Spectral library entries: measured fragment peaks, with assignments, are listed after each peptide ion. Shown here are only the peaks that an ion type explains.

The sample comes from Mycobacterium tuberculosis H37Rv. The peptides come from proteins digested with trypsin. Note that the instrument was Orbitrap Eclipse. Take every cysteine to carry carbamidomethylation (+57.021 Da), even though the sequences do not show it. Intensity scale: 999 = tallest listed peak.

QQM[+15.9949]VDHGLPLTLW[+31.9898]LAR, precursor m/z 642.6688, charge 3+
110.0712 <47> (Imm-H)
175.1185 <137> (y1+)
183.1487 <242> (int LP-CO)
211.1436 <101> (int LP)
240.0977 <65> (b2-NH3+)
294.1831 <60> (int PLT-H2O)
312.1914 <65> (int PLT)
359.2411 <60> (y3+)
369.1559 <186> (b6-H2O++)
387.1341 <82> (b3-NH3+)
397.6661 <501> (b7-H2O++)
406.6717 <141> (b7++)
454.2086 <146> (b8-H2O++)
463.2104 <44> (b8++)
492.2880 <149> (y8-H2O++)
501.2938 <228> (y8++)
503.2315 <64> (b4+)
560.2849 <123> (y4-NH3+)
577.3099 <161> (y4+)
690.3942 <276> (y5+)
791.4421 <781> (y6+)
795.3159 <186> (b7-NH3+)
835.4345 <73> (y14++)
904.5264 <279> (y7+)
907.4115 <81> (b8-H2O+)
908.3943 <404> (b8-NH3+)
925.4208 <71> (b8+)
983.5627 <60> (y8-H2O+)
1001.5779 <999> (y8+)
1171.6771 <73> (y10+)
Chance of being right: 0.90